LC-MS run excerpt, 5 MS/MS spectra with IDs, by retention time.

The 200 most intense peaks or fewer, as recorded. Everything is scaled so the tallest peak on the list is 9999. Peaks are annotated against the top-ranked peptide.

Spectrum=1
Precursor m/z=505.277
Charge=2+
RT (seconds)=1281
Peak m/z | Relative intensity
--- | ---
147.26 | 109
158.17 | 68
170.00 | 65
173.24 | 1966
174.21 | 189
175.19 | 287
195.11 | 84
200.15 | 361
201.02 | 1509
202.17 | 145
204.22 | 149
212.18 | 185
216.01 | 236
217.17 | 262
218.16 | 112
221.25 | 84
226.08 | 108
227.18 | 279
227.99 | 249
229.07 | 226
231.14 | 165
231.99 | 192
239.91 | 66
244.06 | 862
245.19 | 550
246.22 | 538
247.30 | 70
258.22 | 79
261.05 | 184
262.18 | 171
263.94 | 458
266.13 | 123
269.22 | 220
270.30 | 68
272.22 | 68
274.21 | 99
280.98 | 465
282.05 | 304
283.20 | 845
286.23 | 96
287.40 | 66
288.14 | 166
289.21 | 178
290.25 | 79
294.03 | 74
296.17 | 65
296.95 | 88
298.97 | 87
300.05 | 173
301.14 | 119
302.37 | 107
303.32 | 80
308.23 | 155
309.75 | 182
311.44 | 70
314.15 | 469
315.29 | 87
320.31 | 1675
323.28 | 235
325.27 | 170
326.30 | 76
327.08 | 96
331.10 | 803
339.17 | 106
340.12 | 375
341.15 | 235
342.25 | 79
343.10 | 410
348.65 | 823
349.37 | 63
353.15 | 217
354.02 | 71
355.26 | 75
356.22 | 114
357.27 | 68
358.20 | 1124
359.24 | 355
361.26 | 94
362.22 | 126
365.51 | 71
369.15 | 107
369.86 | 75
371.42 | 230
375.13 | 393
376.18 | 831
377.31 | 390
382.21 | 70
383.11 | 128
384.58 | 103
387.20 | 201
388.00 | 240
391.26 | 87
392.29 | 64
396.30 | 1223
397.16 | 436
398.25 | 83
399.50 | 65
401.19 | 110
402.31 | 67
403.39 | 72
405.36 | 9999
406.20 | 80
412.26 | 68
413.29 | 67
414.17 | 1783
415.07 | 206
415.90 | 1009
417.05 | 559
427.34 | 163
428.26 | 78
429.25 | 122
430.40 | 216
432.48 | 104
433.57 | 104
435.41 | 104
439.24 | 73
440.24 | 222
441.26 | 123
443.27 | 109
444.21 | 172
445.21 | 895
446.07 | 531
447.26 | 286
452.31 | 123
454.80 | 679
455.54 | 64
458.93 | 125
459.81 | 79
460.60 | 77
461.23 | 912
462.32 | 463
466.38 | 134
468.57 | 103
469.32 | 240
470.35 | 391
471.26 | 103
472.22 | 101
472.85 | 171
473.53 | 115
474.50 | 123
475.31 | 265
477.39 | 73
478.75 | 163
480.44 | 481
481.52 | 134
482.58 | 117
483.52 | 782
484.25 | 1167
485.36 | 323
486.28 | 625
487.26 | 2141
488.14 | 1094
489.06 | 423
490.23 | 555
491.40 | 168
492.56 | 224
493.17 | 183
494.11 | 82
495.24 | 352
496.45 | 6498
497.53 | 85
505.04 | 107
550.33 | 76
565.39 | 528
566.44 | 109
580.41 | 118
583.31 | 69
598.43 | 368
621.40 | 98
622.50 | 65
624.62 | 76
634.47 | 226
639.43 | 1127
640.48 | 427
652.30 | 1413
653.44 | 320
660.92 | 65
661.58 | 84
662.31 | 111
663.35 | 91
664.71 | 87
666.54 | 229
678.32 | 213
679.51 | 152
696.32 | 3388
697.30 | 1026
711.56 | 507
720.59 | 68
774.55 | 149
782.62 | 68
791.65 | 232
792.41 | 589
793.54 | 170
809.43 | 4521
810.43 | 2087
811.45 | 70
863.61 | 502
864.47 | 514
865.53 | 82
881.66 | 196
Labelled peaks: {"358.20": "y3", "445.21": "y4", "639.43": "y6", "320.31": "y6^2", "696.32": "y7", "348.65": "y7^2", "809.43": "y8", "405.36": "y8^2", "201.02": "b2", "314.15": "b3", "565.39": "b6", "283.20": "b6^2", "652.30": "b7", "244.06": "y2-NH3", "484.25": "y5-H2O", "678.32": "y7-H2O", "792.41": "y8-NH3", "396.30": "y8-H2O^2", "353.15": "b4-H2O", "490.23": "b5-H2O", "173.24": "a2", "496.45": "p-H2O^2", "354.02": "b4-H2O iso1", "359.24": "y3 iso1", "485.36": "y5-H2O iso1", "491.40": "b5-H2O iso1", "566.44": "b6 iso1", "640.48": "y6 iso1", "653.44": "b7 iso1", "697.30": "y7 iso1", "793.54": "y8-NH3 iso1", "810.43": "y8 iso1"}
Peptide candidates:
#1 TVIGHGSPNK: 99%
Modified residues: none
Monoisotopic mass: 1008.5352 Da
Cleavages seen: 5 of 9

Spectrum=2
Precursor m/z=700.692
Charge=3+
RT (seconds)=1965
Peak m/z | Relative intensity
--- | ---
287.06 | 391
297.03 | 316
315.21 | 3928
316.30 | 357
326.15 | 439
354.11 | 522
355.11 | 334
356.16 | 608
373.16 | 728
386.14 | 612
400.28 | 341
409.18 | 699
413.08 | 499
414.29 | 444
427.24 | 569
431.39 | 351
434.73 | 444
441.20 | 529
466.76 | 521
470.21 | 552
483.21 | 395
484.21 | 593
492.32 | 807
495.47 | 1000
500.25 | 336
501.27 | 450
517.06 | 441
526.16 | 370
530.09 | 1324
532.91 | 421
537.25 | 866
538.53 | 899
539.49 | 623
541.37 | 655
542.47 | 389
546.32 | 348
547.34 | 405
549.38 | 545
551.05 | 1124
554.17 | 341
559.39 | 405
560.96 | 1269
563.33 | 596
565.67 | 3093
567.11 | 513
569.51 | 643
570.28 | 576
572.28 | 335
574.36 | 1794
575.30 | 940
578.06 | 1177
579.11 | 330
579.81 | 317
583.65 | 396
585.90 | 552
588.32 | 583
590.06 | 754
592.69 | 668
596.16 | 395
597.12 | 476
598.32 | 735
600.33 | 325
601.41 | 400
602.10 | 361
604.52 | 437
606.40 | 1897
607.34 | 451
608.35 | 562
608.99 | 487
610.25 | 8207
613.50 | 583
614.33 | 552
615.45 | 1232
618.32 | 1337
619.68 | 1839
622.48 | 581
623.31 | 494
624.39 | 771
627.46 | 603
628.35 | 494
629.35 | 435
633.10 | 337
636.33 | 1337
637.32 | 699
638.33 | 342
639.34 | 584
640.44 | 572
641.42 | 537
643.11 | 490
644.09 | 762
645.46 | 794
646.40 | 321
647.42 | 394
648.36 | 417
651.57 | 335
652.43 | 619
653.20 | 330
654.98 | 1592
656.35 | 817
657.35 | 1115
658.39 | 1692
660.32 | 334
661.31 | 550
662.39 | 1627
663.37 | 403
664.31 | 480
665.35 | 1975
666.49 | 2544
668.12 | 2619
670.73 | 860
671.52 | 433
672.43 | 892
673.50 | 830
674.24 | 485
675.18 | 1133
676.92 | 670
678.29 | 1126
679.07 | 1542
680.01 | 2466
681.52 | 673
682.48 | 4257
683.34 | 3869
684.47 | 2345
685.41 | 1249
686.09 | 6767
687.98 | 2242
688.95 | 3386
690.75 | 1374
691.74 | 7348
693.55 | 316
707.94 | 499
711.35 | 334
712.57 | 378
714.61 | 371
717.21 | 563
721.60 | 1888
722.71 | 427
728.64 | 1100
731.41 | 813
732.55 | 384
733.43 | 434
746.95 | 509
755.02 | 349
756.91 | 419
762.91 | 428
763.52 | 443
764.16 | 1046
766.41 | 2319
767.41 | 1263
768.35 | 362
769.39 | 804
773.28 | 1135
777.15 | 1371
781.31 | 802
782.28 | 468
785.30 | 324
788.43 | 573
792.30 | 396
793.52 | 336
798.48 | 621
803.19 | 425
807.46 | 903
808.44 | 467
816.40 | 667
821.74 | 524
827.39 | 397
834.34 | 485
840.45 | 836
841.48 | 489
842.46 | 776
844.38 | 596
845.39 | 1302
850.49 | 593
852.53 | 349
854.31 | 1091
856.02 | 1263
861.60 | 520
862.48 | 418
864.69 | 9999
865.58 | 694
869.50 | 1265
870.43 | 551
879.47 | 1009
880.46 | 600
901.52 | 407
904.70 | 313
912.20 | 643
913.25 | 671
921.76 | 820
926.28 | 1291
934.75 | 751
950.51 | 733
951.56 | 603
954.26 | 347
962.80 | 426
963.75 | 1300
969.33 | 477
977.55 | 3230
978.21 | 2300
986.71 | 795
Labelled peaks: {"373.16": "y3", "574.36": "y5", "666.49": "y12^2", "672.43": "b6", "769.39": "b7", "728.64": "b13^2", "764.16": "b14^2", "807.46": "b15^2", "864.69": "b16^2", "977.55": "b18^2"}
Peptide candidates:
#1 TMIAVRPRAENSEASNPEK: 98%
Modified residues: none
Monoisotopic mass: 2099.0430 Da
Cleavages seen: 7 of 18

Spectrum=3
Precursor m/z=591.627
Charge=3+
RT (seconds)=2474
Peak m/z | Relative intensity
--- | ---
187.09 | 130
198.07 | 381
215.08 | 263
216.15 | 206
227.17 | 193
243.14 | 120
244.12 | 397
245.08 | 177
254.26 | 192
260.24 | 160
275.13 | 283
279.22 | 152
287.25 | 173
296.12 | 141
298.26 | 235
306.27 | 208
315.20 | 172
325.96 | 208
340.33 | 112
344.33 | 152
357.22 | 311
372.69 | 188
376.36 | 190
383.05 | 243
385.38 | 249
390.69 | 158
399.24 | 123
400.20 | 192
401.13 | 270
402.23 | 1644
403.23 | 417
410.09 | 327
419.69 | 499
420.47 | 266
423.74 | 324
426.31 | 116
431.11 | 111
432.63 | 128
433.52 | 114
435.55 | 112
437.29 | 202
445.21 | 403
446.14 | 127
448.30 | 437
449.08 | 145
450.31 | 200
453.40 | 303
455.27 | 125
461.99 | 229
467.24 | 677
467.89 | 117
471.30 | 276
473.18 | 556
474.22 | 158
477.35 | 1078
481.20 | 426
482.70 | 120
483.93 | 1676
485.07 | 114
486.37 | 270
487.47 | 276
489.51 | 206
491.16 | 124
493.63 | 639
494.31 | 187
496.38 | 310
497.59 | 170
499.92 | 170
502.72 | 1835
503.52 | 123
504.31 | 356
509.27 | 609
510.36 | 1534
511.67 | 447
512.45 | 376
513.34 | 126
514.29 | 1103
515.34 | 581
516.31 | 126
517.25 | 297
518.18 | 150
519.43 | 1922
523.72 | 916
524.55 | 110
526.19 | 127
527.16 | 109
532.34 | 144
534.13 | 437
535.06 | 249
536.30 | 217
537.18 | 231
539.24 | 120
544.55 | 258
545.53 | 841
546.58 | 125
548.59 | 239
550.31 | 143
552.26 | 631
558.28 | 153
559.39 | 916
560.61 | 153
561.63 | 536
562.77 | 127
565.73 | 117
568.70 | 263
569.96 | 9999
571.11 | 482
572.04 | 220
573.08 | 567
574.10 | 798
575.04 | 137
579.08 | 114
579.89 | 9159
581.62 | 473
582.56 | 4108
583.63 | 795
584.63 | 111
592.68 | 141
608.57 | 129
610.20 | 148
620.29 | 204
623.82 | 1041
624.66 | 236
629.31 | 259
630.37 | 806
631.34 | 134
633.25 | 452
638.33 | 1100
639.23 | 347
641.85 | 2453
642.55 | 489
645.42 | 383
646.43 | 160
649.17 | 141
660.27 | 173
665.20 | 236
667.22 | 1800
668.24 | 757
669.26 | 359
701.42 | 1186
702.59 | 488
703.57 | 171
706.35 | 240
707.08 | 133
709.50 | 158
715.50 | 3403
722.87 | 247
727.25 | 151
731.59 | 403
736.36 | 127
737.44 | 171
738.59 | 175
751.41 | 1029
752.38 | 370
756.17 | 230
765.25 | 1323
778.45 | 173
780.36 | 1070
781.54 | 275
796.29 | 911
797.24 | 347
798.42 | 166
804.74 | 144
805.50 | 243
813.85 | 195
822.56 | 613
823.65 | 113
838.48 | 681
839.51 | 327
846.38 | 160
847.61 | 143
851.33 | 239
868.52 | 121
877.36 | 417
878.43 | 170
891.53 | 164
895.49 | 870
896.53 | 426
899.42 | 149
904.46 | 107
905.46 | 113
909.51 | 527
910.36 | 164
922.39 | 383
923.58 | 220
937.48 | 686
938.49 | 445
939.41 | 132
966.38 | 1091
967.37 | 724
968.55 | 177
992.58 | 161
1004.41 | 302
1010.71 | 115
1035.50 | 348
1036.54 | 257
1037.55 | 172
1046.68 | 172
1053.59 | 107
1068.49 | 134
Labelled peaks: {"509.27": "y5", "638.33": "y6", "751.41": "y7", "909.51": "y9", "523.72": "y10^2", "641.85": "y12^2", "715.50": "y13^2", "477.35": "y13^3", "765.25": "y14^2", "510.36": "y14^3", "502.72": "b9-H2O^2", "559.39": "b10-H2O^2", "623.82": "b11-H2O^2", "639.23": "y6 iso1", "752.38": "y7 iso1", "910.36": "y9 iso1"}
Peptide candidates:
#1 EDVFVHHSAIEGTGFK: 99%
Modified residues: none
Monoisotopic mass: 1771.8529 Da
Cleavages seen: 8 of 15

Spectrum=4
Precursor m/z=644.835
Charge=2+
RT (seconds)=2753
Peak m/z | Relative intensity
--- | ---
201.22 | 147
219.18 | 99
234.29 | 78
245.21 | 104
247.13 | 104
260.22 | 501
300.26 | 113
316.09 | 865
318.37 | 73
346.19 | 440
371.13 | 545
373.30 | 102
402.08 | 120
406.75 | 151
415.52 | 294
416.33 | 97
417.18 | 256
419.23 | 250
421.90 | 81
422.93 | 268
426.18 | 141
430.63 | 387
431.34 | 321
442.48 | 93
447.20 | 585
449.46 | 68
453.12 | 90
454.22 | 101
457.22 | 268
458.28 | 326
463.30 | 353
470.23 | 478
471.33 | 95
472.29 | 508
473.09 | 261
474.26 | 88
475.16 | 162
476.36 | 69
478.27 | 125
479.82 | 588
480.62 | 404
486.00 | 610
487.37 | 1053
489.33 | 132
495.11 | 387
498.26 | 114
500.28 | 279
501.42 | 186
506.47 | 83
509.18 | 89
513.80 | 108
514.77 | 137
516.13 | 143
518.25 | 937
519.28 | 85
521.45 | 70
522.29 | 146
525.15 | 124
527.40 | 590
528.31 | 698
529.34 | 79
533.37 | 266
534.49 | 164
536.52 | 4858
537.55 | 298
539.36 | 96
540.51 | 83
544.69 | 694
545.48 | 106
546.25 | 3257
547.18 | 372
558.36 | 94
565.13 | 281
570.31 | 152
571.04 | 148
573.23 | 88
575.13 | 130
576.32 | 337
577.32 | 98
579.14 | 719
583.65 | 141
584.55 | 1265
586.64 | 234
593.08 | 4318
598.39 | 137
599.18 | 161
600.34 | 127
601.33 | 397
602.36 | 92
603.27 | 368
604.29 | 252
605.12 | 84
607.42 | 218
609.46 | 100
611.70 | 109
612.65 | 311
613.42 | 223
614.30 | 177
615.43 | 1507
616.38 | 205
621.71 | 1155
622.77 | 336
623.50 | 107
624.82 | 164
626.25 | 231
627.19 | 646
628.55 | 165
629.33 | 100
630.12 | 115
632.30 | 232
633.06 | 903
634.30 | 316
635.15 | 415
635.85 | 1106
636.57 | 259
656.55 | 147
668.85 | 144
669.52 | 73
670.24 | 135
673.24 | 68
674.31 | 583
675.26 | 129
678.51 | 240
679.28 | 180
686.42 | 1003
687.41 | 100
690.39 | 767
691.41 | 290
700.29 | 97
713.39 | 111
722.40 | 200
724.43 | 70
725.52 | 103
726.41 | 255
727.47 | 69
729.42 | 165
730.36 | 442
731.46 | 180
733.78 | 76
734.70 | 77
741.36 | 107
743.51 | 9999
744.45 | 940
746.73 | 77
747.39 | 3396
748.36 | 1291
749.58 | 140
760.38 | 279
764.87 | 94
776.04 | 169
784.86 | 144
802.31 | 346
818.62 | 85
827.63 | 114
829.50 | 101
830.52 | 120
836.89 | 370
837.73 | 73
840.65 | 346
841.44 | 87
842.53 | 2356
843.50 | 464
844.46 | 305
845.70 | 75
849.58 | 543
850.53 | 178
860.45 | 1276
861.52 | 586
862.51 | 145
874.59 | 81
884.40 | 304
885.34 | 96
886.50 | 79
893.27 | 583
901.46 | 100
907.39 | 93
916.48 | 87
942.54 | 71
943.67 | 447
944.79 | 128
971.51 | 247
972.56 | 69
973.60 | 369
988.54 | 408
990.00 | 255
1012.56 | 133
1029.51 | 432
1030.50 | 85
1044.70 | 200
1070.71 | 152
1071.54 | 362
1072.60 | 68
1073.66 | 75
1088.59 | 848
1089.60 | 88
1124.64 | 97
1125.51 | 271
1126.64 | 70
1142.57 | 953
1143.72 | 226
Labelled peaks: {"260.22": "y2", "487.37": "y4", "615.43": "y5", "686.42": "y6", "743.51": "y7", "842.53": "y8", "973.60": "y9", "1088.59": "y10", "316.09": "b3", "447.20": "b4", "546.25": "b5", "603.27": "b6", "674.31": "b7", "802.31": "b8", "1029.51": "b10", "1142.57": "b11", "726.41": "y7-NH3", "1071.54": "y10-NH3", "528.31": "b5-H2O", "1125.51": "b11-NH3", "419.23": "a4", "518.25": "a5", "635.85": "p-H2O^2", "529.34": "b5-H2O iso1", "547.18": "b5 iso1", "616.38": "y5 iso1", "675.26": "b7 iso1", "687.41": "y6 iso1", "727.47": "y7-NH3 iso1", "744.45": "y7 iso1", "843.50": "y8 iso1", "1030.50": "b10 iso1", "1072.60": "y10-NH3 iso1", "1089.60": "y10 iso1", "1126.64": "b11-NH3 iso1", "1143.72": "b11 iso1"}
Peptide candidates:
#1 AEDMVGAQNLLK: 99%
Modified residues: none
Monoisotopic mass: 1287.6493 Da
Cleavages seen: 9 of 11

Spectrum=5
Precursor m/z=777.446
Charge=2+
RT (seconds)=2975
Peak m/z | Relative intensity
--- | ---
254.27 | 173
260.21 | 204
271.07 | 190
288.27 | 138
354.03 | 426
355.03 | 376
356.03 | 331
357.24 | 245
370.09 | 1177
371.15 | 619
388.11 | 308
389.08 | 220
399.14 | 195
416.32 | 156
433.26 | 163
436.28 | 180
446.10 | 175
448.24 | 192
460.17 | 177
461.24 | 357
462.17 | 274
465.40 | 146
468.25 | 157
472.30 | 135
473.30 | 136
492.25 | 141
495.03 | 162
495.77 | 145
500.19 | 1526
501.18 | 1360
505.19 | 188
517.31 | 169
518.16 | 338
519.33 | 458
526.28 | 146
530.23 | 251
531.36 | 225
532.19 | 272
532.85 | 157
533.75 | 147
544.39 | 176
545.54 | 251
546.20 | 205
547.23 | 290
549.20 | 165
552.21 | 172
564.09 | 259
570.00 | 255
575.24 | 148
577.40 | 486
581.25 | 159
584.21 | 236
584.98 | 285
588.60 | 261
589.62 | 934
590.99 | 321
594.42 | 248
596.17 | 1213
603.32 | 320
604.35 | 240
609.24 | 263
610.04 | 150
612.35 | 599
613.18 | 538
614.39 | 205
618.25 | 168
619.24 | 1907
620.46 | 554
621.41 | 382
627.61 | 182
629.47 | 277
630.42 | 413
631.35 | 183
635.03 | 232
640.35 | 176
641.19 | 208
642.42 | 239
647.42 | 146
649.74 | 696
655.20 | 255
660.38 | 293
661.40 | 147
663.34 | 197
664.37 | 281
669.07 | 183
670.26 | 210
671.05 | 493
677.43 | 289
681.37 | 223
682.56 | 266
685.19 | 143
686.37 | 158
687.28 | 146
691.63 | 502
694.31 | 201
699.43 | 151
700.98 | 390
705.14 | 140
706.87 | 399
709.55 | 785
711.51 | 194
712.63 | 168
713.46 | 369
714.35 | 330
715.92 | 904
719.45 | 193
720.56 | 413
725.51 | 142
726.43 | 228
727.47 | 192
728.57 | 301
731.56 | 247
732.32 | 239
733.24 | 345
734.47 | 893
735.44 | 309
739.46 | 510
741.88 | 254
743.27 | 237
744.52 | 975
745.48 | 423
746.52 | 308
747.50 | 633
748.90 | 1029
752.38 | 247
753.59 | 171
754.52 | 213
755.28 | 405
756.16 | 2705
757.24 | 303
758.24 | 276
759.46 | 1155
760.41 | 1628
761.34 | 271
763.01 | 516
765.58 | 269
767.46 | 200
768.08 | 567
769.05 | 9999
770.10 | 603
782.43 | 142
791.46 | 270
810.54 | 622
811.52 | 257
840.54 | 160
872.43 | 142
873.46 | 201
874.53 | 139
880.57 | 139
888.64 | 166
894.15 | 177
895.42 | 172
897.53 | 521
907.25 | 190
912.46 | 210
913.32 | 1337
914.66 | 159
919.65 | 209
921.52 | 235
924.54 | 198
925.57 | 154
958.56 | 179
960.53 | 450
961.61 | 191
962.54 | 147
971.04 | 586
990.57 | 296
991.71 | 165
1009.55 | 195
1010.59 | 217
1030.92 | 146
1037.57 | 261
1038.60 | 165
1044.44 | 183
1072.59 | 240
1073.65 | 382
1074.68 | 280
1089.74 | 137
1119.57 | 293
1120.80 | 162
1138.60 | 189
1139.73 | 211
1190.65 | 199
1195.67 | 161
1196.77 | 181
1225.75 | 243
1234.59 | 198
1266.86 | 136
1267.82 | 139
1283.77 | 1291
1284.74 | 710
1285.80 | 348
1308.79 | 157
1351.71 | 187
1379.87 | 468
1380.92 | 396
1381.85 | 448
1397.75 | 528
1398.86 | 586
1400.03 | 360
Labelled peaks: {"630.42": "y6", "744.52": "y7", "873.46": "y8", "960.53": "y9", "1073.65": "y10", "1283.77": "y12", "1397.75": "y13", "594.42": "b5", "810.54": "b7", "1037.57": "b9", "500.19": "y5-NH3", "577.40": "b5-NH3", "664.37": "b6-NH3", "589.62": "b11-H2O^2", "631.35": "y6 iso1", "745.48": "y7 iso1", "811.52": "b7 iso1", "874.53": "y8 iso1", "961.61": "y9 iso1", "1038.60": "b9 iso1", "1074.68": "y10 iso1", "1284.74": "y12 iso1"}
Peptide candidates:
#1 RNPILSENLTGLAR: 99%
Modified residues: none
Monoisotopic mass: 1552.8685 Da
Cleavages seen: 8 of 13

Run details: This sample is of Acidithiobacillus caldus origin. Protease: trypsin. Spectra from LTQ Orbitrap Elite, fragmentation method CID. Fragment masses are of low resolution, good to about 0.5 m/z.